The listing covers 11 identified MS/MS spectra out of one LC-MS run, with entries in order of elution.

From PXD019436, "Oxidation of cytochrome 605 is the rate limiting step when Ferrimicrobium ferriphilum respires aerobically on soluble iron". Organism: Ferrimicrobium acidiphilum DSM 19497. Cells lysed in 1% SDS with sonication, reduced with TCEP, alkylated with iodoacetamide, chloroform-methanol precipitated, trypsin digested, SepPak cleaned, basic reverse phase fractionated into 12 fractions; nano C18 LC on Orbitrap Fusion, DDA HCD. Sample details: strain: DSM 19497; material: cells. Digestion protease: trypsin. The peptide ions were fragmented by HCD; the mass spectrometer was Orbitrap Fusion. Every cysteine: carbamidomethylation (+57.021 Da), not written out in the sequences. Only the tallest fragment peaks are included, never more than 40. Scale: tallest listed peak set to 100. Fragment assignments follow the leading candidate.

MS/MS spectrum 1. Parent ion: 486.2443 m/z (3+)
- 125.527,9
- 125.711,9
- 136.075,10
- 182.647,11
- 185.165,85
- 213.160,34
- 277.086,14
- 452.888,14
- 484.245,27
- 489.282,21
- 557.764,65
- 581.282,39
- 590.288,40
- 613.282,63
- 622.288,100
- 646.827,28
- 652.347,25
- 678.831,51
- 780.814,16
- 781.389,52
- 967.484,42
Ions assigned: 136.075 = imm. Y; 185.165 = a2; 213.160 = b2; 277.086 = int EM(+15.99); 452.888 = y11^3+; 484.245 = y8^2+; 489.282 = y4; 557.764 = y9^2+; 590.288 = y10-CH4SO^2+; 613.282 = y10-H2O^2+; 622.288 = y10^2+; 646.827 = y11-CH4SO^2+; 652.347 = y5; 678.831 = y11^2+; 781.389 = y6; 967.484 = y8
Proposed peptide: VLEM(+15.99)SVEYAKDR at M+1
Assignment confidence: 0.99
Other contenders: none
Matched intensity: 89% | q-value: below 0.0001 | Protein match: Acyl-CoA dehydrogenase (acdA1, A0A0D8FY89) | Location: 248-259

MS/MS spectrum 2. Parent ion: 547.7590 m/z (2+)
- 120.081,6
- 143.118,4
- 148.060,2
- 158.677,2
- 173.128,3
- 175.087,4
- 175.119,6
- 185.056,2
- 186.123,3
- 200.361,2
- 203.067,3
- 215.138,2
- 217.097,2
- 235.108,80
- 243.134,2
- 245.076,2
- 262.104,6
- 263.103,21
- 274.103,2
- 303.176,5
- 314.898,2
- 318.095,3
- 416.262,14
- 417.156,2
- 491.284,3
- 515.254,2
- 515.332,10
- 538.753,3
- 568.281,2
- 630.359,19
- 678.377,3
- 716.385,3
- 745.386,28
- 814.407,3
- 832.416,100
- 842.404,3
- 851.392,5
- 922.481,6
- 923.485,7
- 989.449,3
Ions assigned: 120.081 = imm. F; 175.119 = y1; 185.056 = int SD-H2O; 203.067 = int SD; 235.108 = a2; 263.103 = b2; 303.176 = y2; 318.095 = int SDD; 416.262 = y3; 515.332 = y4; 538.753 = precursor-H2O^2+; 630.359 = y5; 745.386 = y6; 814.407 = y7-H2O; 832.416 = y7
Proposed peptide: DFSDDVIQR
Assignment confidence: 0.99
Other contenders: none
Precursor mass error: -0.5 ppm | Matched intensity: 80% | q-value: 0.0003 | Protein match: Cell wall synthesis protein Wag31 (divIVA, A0A0D8FTM7) | Location: 70-78 | Peptide ends: one end was not made by the enzyme

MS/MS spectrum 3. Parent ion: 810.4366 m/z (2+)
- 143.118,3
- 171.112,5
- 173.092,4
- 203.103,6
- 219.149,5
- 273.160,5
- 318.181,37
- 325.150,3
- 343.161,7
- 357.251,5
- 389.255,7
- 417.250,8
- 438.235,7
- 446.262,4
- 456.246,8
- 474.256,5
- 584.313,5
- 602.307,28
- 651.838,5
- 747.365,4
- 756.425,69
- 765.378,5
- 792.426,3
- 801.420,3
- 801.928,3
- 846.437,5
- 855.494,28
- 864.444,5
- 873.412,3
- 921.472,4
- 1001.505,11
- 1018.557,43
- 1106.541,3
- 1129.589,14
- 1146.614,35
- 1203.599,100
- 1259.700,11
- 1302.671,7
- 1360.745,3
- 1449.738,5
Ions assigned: 173.092 = b2; 343.161 = b4-H2O; 357.251 = y3; 446.262 = a5; 456.246 = b5-H2O; 474.256 = b5; 747.365 = b7-H2O; 756.425 = y7; 765.378 = b7; 801.928 = precursor-NH3^2+; 846.437 = b8-H2O; 855.494 = y8; 864.444 = b8; 1018.557 = y9; 1129.589 = y10-NH3; 1146.614 = y10; 1259.700 = y11; 1360.745 = y12
Proposed peptide: TASTLQYVPSTNPLK
Assignment confidence: 0.99
Other contenders: none
Precursor mass error: +1.2 ppm | Matched intensity: 50% | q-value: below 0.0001 | Protein match: Protein translocase subunit SecD (secD, A0A0D8FXC6) | Location: 144-158 | Peptide ends: one end was not made by the enzyme

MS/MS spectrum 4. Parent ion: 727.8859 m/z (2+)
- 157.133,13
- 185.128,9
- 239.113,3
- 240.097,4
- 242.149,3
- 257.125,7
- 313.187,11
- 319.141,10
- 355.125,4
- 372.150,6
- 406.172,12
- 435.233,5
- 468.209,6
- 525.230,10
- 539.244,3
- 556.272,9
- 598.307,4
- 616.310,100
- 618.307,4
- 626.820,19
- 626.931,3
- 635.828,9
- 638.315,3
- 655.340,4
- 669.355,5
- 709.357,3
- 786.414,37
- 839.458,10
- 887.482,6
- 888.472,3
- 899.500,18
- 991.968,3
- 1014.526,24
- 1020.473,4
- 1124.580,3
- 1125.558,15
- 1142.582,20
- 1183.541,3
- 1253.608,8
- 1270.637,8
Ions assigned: 157.133 = a2; 185.128 = b2; 242.149 = int IQ; 257.125 = int QQ; 313.187 = b3; 319.141 = y2; 372.150 = int QQD; 406.172 = y3; 435.233 = int PISH; 539.244 = b5-NH3; 556.272 = b5; 616.310 = y5; 626.820 = y11-H2O^2+; 635.828 = y11^2+; 669.355 = b6; 709.357 = b7-NH3; 786.414 = y7; 839.458 = b8; 899.500 = y8; 1014.526 = y9; 1124.580 = y10-H2O; 1125.558 = y10-NH3; 1142.582 = y10; 1253.608 = y11-NH3; 1270.637 = y11
Proposed peptide: AIQQDLGIPISHY
Assignment confidence: 0.99
Other contenders: none
Precursor mass error: +0.5 ppm | Matched intensity: 85% | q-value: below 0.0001 | Protein match: Putative transcriptional regulator YvhJ (yvhJ, A0A0D8FXJ1) | Location: 168-180 | Peptide ends: one end was not made by the enzyme

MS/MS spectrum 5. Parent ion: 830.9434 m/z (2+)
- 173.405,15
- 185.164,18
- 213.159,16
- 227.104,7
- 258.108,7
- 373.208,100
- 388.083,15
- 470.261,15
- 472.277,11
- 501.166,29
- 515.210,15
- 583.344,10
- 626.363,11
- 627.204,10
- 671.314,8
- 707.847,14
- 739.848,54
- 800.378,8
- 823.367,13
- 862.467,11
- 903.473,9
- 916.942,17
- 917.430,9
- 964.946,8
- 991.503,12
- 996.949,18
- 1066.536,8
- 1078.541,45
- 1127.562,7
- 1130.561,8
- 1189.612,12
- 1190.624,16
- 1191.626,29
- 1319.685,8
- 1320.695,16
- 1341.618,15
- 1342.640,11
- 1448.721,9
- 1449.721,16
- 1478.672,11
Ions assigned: 185.164 = a2; 213.159 = b2; 227.104 = int PE; 258.108 = int Q(+0.98)Q; 373.208 = y3; 470.261 = b4; 472.277 = y4; 583.344 = b5; 862.467 = y7; 991.503 = y8; 1078.541 = y9; 1189.612 = b10; 1190.624 = b10 13C; 1191.626 = y10; 1319.685 = y11; 1448.721 = y12
Proposed peptide: VLQ(+0.98)QLSEYNLVPEK
Assignment confidence: 0.95
Other contenders: none
Precursor mass error: +0.2 ppm | Matched intensity: 48% | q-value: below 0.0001 | Protein match: Translation initiation factor IF-2 (infB, A0A0D8FYI4) | Location: 537-550

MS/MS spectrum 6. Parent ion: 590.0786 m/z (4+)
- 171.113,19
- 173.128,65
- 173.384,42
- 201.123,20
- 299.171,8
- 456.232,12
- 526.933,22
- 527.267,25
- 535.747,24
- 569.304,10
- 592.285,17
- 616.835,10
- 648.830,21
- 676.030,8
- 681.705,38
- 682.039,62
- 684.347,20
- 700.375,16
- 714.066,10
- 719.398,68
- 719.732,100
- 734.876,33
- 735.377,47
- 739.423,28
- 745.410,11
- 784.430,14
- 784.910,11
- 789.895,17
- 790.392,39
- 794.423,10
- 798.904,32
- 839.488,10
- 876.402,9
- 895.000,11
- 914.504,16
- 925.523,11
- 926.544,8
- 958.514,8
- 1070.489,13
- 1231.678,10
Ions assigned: 173.128 = a2; 201.123 = b2; 456.232 = y4; 681.705 = y20^3+; 682.039 = y20^3+ 13C; 719.398 = y21^3+; 719.732 = y21^3+ 13C; 739.423 = y7; 784.430 = y15^2+; 914.504 = y17^2+; 925.523 = y9
Proposed peptide: SILGASFLSHLPAHSVAVLSGHR at M+1
Assignment confidence: 0.90
Other contenders: none
Matched intensity: 45% | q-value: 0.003 | Protein match: Antiseptic resistance protein (qacA4, A0A0D8FQL6) | Location: 492-514

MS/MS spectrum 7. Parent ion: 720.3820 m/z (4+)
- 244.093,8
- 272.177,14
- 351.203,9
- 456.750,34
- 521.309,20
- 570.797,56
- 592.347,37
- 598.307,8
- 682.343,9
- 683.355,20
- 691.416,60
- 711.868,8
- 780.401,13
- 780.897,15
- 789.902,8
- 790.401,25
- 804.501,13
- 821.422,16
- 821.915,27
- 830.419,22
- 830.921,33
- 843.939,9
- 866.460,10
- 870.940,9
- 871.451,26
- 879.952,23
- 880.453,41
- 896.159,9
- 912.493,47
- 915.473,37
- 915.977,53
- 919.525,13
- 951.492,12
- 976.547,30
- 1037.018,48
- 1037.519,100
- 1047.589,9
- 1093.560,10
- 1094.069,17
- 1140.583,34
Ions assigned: 244.093 = int AGD; 351.203 = y3; 456.750 = b8-H2O^2+; 521.309 = y5; 592.347 = y6; 691.416 = y7; 804.501 = y8; 821.422 = b14-H2O^2+; 821.915 = b14-NH3^2+; 830.419 = b14^2+; 830.921 = b14^2+ 13C; 870.940 = b15-H2O^2+; 871.451 = b15-NH3^2+; 879.952 = b15^2+; 880.453 = b15^2+ 13C; 912.493 = b8-H2O; 915.473 = b16^2+; 915.977 = b16^2+ 13C; 919.525 = y9; 976.547 = y10; 1037.018 = b19^2+; 1037.519 = b19^2+ 13C; 1047.589 = y11; 1093.560 = b20^2+; 1094.069 = b20^2+ 13C
Proposed peptide: ILLMHANHREDIDTVAAGDIVAAVGFK at M+2
Assignment confidence: 0.85
Other contenders: none
Matched intensity: 75% | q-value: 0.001 | Protein match: Elongation factor G (fusA2, A0A0D8FXL9) | Location: 356-382

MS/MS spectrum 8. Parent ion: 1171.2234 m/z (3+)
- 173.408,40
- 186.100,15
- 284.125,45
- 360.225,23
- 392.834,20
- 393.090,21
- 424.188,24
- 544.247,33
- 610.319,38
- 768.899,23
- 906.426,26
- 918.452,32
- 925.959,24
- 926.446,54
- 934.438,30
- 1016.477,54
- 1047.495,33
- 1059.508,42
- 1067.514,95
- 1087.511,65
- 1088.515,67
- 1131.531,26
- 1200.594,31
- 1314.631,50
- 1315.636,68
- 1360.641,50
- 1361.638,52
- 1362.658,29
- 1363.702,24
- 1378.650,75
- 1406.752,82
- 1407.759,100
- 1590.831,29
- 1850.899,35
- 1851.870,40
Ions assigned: 284.125 = int PAD; 360.225 = y3; 424.188 = int PYY; 610.319 = y5; 925.959 = y15^2+; 1016.477 = y8; 1067.514 = y18^2+; 1087.511 = y9; 1088.515 = y9 13C; 1200.594 = y10; 1314.631 = y11; 1315.636 = y11 13C; 1360.641 = b15-H2O; 1361.638 = y24^2+; 1378.650 = b15; 1850.899 = y15
Proposed peptide: AASGGYGLIDGTDTVPADPYYLNLANEYSYNVK
Assignment confidence: 0.90
Other contenders: none
Precursor mass error: +0.5 ppm | Matched intensity: 53% | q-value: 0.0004 | Protein match: Heme-binding protein A (hbpA, A0A0D8FTQ9) | Location: 314-346 | Peptide ends: one end was not made by the enzyme

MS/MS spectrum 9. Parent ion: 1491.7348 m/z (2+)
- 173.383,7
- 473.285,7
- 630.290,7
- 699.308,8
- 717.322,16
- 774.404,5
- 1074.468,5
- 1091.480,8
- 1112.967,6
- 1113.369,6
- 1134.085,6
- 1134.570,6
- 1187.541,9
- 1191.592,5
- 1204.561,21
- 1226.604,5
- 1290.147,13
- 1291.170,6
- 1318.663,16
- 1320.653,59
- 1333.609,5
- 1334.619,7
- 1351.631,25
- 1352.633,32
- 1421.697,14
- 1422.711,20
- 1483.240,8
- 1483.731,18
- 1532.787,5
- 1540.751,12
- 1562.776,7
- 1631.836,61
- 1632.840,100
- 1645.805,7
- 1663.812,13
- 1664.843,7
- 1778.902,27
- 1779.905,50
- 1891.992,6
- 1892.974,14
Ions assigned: 473.285 = y4; 630.290 = b7; 699.308 = b8-H2O; 717.322 = b8; 774.404 = y7; 1091.480 = b11; 1187.541 = b12-NH3; 1204.561 = b12; 1320.653 = y12; 1333.609 = b13-H2O; 1334.619 = b13-NH3; 1351.631 = b13; 1352.633 = b13 13C; 1421.697 = y13; 1422.711 = y13 13C; 1631.836 = y15; 1632.840 = y15 13C; 1645.805 = b16-NH3; 1778.902 = y16; 1779.905 = y16 13C; 1891.992 = y17
Proposed peptide: FAEGPGASPNYIFPLTPSTNFSVDNLAR
Assignment confidence: 0.90
Other contenders: none
Precursor mass error: -0.3 ppm | Matched intensity: 75% | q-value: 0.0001 | Protein match: Periplasmic oligopeptide-binding protein (oppA, A0A0D8FXN5) | Location: 61-88 | Peptide ends: one end was not made by the enzyme

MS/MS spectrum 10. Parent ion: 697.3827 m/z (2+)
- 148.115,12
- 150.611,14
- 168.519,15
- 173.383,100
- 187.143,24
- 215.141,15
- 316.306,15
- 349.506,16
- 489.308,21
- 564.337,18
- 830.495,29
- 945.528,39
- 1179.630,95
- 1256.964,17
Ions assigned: 187.143 = a2; 215.141 = b2; 489.308 = y5; 830.495 = y8; 945.528 = y9; 1179.630 = y11
Proposed peptide: LTSFDDLLATVAK
Assignment confidence: 0.90
Other contenders: none
Precursor mass error: +0.6 ppm | Matched intensity: 52% | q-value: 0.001 | Protein match: Neutral endopeptidase (pepO, A0A0D8FS07) | Location: 221-233 | Peptide ends: one end was not made by the enzyme

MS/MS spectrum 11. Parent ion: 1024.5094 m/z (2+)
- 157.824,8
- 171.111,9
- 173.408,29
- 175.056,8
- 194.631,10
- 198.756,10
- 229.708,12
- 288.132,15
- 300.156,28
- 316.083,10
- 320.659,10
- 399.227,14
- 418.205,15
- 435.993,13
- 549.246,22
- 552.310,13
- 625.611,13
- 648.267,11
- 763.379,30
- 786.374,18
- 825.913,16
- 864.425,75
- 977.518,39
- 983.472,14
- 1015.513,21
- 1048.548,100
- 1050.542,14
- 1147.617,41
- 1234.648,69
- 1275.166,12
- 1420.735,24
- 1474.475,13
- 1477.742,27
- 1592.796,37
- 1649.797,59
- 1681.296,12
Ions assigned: 171.111 = b2; 300.156 = b3; 399.227 = b4; 418.205 = y3; 549.246 = y4; 763.379 = y6; 864.425 = y7; 977.518 = y8; 1015.513 = precursor-H2O^2+; 1048.548 = y9; 1147.617 = y10; 1234.648 = y11; 1420.735 = y12; 1477.742 = y13; 1649.797 = y15
Proposed peptide: LGEVGN(+0.98)GWSVAITTLMNER
Assignment confidence: 0.90
Other contenders: none
Precursor mass error: -0.1 ppm | Matched intensity: 66% | Protein match: Acyl-CoA dehydrogenase (acdA2, A0A0D8FYM8) | Location: 213-231